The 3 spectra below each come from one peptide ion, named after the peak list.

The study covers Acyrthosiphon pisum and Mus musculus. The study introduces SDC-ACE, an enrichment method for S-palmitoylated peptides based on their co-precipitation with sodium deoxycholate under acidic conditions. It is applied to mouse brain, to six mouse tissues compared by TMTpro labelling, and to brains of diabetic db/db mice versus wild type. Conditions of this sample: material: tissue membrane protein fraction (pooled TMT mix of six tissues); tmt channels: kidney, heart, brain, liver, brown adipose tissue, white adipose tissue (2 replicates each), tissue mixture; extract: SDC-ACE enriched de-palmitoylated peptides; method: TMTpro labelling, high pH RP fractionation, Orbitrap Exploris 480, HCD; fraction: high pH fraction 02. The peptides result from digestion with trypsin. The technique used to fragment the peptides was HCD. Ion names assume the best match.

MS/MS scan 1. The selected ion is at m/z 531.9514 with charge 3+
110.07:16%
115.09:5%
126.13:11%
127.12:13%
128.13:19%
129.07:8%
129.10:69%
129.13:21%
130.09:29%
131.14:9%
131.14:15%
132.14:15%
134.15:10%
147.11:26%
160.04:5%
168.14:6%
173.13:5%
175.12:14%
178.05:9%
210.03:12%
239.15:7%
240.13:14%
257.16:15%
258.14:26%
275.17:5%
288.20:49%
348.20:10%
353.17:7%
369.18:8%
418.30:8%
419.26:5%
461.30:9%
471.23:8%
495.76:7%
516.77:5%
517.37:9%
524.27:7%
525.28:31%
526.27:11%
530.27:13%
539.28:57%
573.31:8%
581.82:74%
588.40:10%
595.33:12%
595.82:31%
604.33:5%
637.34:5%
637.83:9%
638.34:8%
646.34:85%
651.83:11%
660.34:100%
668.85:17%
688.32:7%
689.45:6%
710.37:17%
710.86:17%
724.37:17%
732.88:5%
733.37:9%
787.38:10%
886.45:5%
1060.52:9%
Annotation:
147.11 → y1 +K
275.17 → y2 +Q
604.33 → y5 +SIE
353.17 → b5++
495.76 → b8++ +VVS
539.28 → b9++ +S
595.82 → b10++ +I
660.34 → b11++ +E
724.37 → b12++ +Q
129.10 → y1-H2O
130.09 → y1-NH3
257.16 → y2-H2O
258.14 → y2-NH3
710.37 → y12-H2O++
710.86 → y12-NH3++
688.32 → b5-NH3
787.38 → b6-NH3
886.45 → b7-NH3
1060.52 → b9-NH3
530.27 → b9-H2O++
651.83 → b11-NH3++
526.27 → p-NH3+++
Putative IDs:
1. RSSW(diox)RVVSSIEQK	85%
PTMs: dioxidation on W4 | Error: +3.3 ppm | Cleavages seen: 6 of 12 | Measured neutral mass: 1592.832 Da | Residues the ladder does not order: R1-R5, V6-S8

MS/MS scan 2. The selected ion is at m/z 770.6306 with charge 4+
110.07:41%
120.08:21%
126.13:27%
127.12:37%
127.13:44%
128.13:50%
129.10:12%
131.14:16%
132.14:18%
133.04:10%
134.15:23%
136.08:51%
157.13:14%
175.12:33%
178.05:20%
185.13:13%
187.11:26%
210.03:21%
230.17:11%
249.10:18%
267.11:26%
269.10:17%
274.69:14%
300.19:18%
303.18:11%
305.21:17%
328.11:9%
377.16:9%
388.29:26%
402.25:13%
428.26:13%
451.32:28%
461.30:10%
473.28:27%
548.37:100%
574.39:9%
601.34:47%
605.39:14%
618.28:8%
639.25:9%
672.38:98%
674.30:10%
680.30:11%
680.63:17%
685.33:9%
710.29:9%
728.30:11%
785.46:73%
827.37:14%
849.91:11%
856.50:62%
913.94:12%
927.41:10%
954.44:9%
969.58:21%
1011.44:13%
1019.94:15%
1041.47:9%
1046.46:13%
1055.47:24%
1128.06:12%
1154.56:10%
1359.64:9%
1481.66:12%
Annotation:
175.12 → y1 +R
303.18 → y2 +Q
402.25 → y3 +V
473.28 → y4 +A
601.34 → y5 +Q
672.38 → y6 +A
785.46 → y7 +L
856.50 → y8 +A
969.58 → y9 +L
267.11 → b2 +EH
728.30 → b7
827.37 → b8 +V
927.41 → b17++
1019.94 → b19++ +QG
680.30 → b19+++
1055.47 → b20++ +A
249.10 → b2-H2O
377.16 → b4-H2O
639.25 → b6-H2O
710.29 → b7-H2O
1046.46 → b20-H2O++
157.13 → int. AL-CO
185.13 → int. AL
110.07 → imm H
120.08 → imm F
133.04 → imm C(cam)
680.63 → b19+++ isotope
Putative IDs:
1. EHGAFDAVKC(cam)THWAEGGQGALALAQAVQR as its M+1 isotope	99%
PTMs: carbamidomethylation on C10 | Cleavages seen: 14 of 28 | Source protein: C-1-tetrahydrofolate synthase, cytoplasmic (Mthfd1, Q922D8) | Position in protein: 776-804 | Measured neutral mass: 3078.493 Da (M+1 peak) | Residues the ladder does not order: E1-H2, G3-A7, K9-G17, Q18-G19

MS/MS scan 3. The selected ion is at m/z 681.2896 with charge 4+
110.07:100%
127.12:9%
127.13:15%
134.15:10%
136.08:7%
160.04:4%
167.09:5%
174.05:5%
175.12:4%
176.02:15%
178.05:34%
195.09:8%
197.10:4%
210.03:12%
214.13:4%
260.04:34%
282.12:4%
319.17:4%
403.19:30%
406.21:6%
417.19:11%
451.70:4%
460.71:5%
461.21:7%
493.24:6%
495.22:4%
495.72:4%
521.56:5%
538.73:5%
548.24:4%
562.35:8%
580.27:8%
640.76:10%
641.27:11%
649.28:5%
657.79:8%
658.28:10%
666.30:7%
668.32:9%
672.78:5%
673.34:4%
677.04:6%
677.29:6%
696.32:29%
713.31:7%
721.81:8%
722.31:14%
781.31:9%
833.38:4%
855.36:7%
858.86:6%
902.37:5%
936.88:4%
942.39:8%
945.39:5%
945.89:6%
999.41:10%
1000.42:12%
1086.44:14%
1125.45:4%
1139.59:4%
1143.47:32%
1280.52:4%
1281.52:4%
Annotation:
175.12 → y1 +R
319.17 → y3 +SG
406.21 → y4 +S
493.24 → y5 +S
580.27 → y6 +S
855.36 → y8 +GW(diox)
942.39 → y9 +S
999.41 → y10 +G
1086.44 → y11 +S
1143.47 → y12 +G
1280.52 → y13 +H
640.76 → y13++
945.39 → y19++
214.13 → b2 +GR
696.32 → b8
833.38 → b9 +H
417.19 → b9++
460.71 → b10++ +S
657.79 → b14++
721.81 → b15++ +Q
781.31 → y7-NH3
1125.45 → y12-H2O
936.88 → y19-NH3++
197.10 → b2-NH3
167.09 → b3-H2O++
451.70 → b10-H2O++
495.22 → b11-H2O++
538.73 → b12-H2O++
668.32 → a8
677.04 → p-NH3++++
195.09 → int. HG
282.12 → int. HGS
110.07 → imm H
136.08 → imm Y
495.72 → b11-H2O++ isotope
641.27 → y13++ isotope
658.28 → b14++ isotope
677.29 → p-NH3++++ isotope
722.31 → b15++ isotope
945.89 → y19++ isotope
1000.42 → y10 isotope
1281.52 → y13 isotope
Putative IDs:
1. GRHGSGSGHSSSYGQHGSGSGW(diox)SSSSGR	90%
PTMs: dioxidation on W22 | Error: +1.2 ppm | Cleavages seen: 16 of 27 | Source protein: Hornerin (HRNR, Q86YZ3) | Measured neutral mass: 2721.129 Da | Residues the ladder does not order: G1-R2, H3-G8, S11-G14, G21-W22, S26-G27